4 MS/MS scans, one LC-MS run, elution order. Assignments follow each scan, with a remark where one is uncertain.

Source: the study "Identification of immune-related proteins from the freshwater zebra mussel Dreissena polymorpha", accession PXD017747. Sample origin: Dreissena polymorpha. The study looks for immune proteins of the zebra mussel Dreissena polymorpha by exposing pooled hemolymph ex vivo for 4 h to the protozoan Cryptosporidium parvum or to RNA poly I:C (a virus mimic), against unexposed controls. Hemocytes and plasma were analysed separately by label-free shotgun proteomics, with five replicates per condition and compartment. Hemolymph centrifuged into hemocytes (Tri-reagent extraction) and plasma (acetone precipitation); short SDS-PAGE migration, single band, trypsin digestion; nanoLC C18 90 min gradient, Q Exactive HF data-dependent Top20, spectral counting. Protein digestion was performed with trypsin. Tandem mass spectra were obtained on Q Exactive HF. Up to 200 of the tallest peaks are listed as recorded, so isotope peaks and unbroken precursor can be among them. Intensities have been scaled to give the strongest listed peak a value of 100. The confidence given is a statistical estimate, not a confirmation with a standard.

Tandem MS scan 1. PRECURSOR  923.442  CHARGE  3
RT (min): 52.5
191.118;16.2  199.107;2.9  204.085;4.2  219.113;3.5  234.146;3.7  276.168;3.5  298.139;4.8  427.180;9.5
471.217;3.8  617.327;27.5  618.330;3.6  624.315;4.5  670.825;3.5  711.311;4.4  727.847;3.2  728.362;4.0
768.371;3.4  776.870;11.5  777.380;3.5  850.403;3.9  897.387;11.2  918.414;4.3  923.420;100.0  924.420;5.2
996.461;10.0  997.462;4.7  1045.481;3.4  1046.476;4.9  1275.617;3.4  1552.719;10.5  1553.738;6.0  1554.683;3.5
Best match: AFPEAEFHWVPDAGHSNKEPGTQSK with an M+2 precursor (prob. 0.90)
Ion assignments: a2+ = 191.118, b2+ = 219.113, y2+ = 234.146, int. PEA = 298.139, int. PEAE = 427.180, int. FHW = 471.217, y6+ = 617.327, y6+ iso1 = 618.330, y13++ = 670.825, int. PEAEFH = 711.311, y7-H2O+ = 728.362, y15-NH3++ = 768.371, y15++ = 776.870, y15+ = 1552.719, b14+ = 1554.683

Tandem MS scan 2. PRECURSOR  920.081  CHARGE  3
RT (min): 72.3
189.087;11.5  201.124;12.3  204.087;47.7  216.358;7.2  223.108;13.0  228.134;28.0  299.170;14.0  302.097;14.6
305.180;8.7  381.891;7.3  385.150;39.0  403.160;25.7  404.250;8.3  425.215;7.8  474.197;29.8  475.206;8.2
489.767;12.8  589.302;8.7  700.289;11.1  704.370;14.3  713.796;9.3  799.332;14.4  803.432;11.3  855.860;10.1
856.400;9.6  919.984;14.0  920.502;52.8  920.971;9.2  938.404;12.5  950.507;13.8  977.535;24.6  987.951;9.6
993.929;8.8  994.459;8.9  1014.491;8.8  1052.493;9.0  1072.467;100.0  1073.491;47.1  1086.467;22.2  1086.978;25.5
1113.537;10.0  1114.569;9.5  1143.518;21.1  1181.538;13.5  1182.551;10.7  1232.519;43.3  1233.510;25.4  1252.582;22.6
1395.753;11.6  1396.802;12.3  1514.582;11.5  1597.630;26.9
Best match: DTWALANLYIGNH[Carbamidomethyl]C[Carbamidomethyl]PQFC[Carbamidomethyl]NGHGR (prob. 0.40); alternatively something else (prob. 0.60)
Ion assignments: a2+ = 189.087, int. NL = 228.134, int. LAN = 299.170, b3-H2O+ = 385.150, b3+ = 403.160, b4+ = 474.197, y6+ = 700.289, y11++ = 713.796, y13++ = 799.332, y14++ = 855.860, y16++ = 993.929, y9+ = 1072.467, y18++ = 1086.467, y18++ iso1 = 1086.978, y10+ = 1232.519, y13+ = 1597.630

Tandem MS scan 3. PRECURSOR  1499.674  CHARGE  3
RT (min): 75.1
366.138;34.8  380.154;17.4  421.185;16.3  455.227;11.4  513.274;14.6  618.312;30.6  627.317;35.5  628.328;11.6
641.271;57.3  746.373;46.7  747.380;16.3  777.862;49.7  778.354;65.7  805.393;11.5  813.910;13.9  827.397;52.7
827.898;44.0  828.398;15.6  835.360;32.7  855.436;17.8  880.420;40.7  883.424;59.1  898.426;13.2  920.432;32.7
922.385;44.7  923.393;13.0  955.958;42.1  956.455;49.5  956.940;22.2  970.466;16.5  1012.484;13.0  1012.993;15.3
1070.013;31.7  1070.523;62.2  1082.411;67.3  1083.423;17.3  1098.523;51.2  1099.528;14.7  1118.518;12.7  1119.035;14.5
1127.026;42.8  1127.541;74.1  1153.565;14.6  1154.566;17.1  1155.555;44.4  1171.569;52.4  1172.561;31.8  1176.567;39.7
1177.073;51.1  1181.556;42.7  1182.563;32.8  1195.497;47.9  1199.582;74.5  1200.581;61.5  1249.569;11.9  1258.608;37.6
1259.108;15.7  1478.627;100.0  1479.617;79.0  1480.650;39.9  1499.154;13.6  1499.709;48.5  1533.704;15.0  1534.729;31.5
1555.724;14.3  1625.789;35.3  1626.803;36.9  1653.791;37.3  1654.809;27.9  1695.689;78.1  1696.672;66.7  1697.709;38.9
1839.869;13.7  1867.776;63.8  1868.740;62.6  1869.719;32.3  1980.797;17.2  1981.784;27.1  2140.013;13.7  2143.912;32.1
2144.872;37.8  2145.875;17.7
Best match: FRWQQHSQTPSGNVWALDNVYLGDGC[Carbamidomethyl]PWLC[Carbamidomethyl]SGHGYC[Carbamidomethyl]NK with an M+2 precursor (prob. 0.98)
Ion assignments: y3+ = 421.185, int. PSGNV = 455.227, b4+ = 618.312, y5+ = 641.271, b5+ = 746.373, b5+ iso1 = 747.380, b13++ = 777.862, b14++ = 827.397, b14++ iso1 = 827.898, b14++ iso2 = 828.398, y7+ = 835.360, a6+ = 855.436, b6+ = 883.424, b15++ = 920.432, y8+ = 922.385, y8+ iso1 = 923.393, b16++ = 955.958, b16++ iso1 = 956.455, b7+ = 970.466, b17++ = 1012.484, b17++ iso1 = 1012.993, b18++ = 1070.013, a8+ = 1070.523, y9+ = 1082.411, y9+ iso1 = 1083.423, b8+ = 1098.523, b8+ iso1 = 1099.528, b19-NH3++ = 1118.518, b19++ = 1127.026, a9+ = 1171.569, b20++ = 1176.567, b20++ iso1 = 1177.073, b9-H2O+ = 1181.556, b9-H2O+ iso1 = 1182.563, y10+ = 1195.497, b9+ = 1199.582, b9+ iso1 = 1200.581, b21-NH3++ = 1249.569, y12+ = 1478.627, a14+ = 1625.789, a14+ iso1 = 1626.803, b14+ = 1653.791, b14+ iso1 = 1654.809, y14+ = 1695.689, b15+ = 1839.869, y17+ = 1980.797, y17+ iso1 = 1981.784

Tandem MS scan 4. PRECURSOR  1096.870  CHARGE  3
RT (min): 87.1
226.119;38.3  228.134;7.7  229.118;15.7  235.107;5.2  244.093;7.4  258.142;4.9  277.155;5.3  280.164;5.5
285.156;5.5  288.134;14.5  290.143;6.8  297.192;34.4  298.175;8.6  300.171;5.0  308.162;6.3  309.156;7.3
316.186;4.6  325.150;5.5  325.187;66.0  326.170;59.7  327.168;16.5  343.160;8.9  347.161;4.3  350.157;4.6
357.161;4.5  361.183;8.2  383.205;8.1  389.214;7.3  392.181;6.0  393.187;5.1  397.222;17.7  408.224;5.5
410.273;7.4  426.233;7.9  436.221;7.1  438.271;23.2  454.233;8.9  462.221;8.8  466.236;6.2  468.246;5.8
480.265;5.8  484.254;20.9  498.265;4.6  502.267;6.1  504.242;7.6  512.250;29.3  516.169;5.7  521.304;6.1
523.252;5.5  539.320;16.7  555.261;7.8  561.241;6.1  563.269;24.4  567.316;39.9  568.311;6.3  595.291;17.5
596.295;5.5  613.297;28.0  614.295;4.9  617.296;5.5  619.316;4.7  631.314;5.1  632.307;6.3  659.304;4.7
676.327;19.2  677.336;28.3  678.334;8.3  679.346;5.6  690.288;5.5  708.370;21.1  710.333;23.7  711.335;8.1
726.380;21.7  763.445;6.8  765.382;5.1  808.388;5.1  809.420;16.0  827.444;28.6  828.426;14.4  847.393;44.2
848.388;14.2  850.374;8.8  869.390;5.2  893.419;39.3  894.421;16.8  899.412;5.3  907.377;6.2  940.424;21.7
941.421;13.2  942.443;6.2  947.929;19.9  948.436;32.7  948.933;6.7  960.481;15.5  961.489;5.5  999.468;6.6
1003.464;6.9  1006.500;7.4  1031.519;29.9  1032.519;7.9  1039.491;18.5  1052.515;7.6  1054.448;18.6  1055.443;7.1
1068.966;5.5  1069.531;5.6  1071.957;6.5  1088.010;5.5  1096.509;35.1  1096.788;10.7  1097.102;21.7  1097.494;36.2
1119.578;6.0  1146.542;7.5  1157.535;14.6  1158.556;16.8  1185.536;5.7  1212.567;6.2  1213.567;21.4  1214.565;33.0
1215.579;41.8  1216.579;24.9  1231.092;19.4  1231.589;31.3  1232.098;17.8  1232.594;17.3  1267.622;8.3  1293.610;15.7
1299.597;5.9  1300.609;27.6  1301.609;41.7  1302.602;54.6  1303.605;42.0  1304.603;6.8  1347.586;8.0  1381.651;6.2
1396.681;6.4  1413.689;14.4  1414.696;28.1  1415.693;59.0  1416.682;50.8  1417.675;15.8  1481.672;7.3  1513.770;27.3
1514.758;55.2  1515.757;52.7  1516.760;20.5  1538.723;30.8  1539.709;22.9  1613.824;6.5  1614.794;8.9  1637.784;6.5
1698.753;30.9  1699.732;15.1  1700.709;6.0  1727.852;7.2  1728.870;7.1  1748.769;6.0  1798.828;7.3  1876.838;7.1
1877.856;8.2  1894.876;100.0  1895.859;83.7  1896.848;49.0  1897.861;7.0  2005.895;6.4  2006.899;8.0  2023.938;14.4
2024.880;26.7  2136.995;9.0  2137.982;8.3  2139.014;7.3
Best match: DPIWTLTPGAVIEPVC[Carbamidomethyl]GSTFDALHFTGEEK with an M+1 precursor (prob. 0.99)
Ion assignments: int. PGA = 226.119, int. GAV = 228.134, y2-H2O+ = 258.142, a3+ = 298.175, b3-H2O+ = 308.162, int. TLT = 316.186, int. PGAV = 325.187, b3+ = 326.170, int. TPGA = 327.168, y6-NH3++ = 347.161, int. PVC[Carbamidomethyl] = 357.161, int. PIW = 397.222, int. PGAVI = 438.271, y4+ = 462.221, a4+ = 484.254, int. WTLT = 502.267, b4+ = 512.250, y5+ = 563.269, int. PGAVIE = 567.316, b5-H2O+ = 595.291, b5-H2O+ iso1 = 596.295, b5+ = 613.297, b5+ iso1 = 614.295, b6-H2O+ = 708.370, y6+ = 710.333, y6+ iso1 = 711.335, b6+ = 726.380, b7-H2O+ = 809.420, b7+ = 827.444, y7+ = 847.393, y16++ = 899.412, y17++ = 947.929, y17++ iso1 = 948.436, y17++ iso2 = 948.933, y8+ = 960.481, y8+ iso1 = 961.489, y18-H2O++ = 1003.464, y9+ = 1031.519, y9+ iso1 = 1032.519, y10+ = 1146.542, y23++ = 1231.092, y23++ iso1 = 1231.589, y23++ iso2 = 1232.098, y23++ iso3 = 1232.594, y11+ = 1293.610, b26++ = 1413.689, y13+ = 1481.672, y14+ = 1538.723, y15+ = 1698.753, y17-H2O+ = 1876.838, y17-H2O+ iso1 = 1877.856, y17+ = 1894.876, y18-H2O+ = 2005.895, y18-H2O+ iso1 = 2006.899, y18+ = 2023.938, y19+ = 2136.995, y19+ iso1 = 2137.982